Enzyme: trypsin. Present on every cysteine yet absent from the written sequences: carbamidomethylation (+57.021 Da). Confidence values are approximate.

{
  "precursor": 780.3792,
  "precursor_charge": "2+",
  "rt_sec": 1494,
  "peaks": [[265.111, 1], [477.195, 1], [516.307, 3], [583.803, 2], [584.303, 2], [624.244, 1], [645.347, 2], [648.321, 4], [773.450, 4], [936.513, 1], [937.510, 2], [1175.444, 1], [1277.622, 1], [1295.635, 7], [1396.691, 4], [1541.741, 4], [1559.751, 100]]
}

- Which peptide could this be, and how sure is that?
  YTETEYKELVER (99%)

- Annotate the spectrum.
  parent = 1559.751, y(10) = 1295.635, y(6) = 773.450, y(10)++ = 648.321, y(11) = 1396.691, y(4) = 516.307, y(9)++ 13C = 584.303, y(9)++ = 583.803, y(5) = 645.347, y(10)-H2O = 1277.622, y(7) = 936.513, b(4)-H2O = 477.195, b(5) = 624.244, b(2) = 265.111